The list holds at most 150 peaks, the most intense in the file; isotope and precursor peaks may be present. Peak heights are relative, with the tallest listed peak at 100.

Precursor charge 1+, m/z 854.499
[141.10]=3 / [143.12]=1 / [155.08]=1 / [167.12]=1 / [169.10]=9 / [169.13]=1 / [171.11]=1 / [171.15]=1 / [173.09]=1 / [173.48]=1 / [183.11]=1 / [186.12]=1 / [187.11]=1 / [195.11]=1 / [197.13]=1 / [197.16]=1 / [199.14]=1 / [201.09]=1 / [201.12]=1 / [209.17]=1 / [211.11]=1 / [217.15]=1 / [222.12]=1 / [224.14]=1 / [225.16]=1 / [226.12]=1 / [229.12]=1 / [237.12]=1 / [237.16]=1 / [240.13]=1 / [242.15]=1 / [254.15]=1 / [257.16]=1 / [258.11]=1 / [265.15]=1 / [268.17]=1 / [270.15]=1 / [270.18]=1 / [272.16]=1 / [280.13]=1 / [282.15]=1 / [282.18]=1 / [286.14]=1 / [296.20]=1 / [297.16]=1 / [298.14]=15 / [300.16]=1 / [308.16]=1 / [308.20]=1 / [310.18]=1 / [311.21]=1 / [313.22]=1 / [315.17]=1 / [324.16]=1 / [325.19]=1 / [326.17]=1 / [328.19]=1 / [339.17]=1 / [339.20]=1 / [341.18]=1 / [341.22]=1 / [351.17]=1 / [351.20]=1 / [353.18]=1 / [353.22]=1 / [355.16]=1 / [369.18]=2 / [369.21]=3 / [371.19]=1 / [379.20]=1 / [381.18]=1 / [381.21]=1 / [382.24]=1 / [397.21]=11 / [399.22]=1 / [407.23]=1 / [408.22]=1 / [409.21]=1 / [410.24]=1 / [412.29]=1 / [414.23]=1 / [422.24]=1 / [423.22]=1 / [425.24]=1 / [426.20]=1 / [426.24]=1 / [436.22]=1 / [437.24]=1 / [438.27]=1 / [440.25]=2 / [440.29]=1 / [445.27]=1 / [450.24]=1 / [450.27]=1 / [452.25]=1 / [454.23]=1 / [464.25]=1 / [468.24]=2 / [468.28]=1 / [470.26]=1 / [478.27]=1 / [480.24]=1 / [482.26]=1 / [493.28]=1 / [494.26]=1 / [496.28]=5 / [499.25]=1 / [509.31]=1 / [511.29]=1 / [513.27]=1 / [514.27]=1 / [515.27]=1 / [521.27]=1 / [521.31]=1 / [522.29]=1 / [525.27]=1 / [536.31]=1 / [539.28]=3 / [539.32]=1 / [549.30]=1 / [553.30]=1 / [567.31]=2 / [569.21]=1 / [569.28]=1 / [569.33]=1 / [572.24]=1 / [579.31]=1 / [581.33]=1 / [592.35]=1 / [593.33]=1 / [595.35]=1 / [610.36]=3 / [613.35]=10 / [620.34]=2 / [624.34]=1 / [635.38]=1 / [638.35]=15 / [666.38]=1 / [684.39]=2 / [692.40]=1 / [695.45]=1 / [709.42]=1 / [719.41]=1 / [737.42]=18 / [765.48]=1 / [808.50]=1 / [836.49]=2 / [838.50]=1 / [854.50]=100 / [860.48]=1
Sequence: GLAPAEVVV, 0.99
PTMs: none
Chemical formula: C39H67N9O12
Calculated mass: 853.4909 Da
Explained intensity: 77%
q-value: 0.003
Protein match: Myocardin-related transcription factor A (MRTFA, Q969V6)
Residues: 425-433
Taxon: Homo sapiens
Observed mass: 853.492 Da
What each peak is: 217.15 y2, 445.27 y4, 613.35 y6, 684.39 y7, 171.11 b2, 242.15 b3, 339.20 b4, 410.24 b5, 539.28 b6, 638.35 b7, 737.42 b8, 199.14 y2-H2O, 595.35 y6-H2O, 666.38 y7-H2O, 521.27 b6-H2O, 620.34 b7-H2O, 719.41 b8-H2O, 143.12 a2, 311.21 a4, 382.24 a5, 511.29 a6, 610.36 a7, 709.42 a8, 836.49 parent-H2O, 854.50 parent, 240.13 internal APA, 280.13 internal PAE-H2O, 282.15 internal AEV-H2O, 282.18 internal LAP, 298.14 internal PAE, 300.16 internal AEV, 310.18 internal EVV-H2O, 328.19 internal EVV, 353.22 internal LAPA, 369.18 internal APAE, 397.21 internal PAEV, 399.22 internal AEVV, 496.28 internal PAEVV

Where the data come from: The biological material was derived from Homo sapiens. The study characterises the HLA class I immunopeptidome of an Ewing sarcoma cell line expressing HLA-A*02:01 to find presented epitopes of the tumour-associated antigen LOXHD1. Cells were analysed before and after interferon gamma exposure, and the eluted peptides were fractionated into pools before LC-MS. Experimental condition: run type: fraction series; strain: SK-N-MC expressing HLA-A*02:01; material: cells; health: Ewing sarcoma; treatment: untreated; extract: HLA class I peptides (bb7.2 immunoprecipitation); fraction: 10. Note that the peptides were measured with no protease digestion. Instrument = Orbitrap Fusion.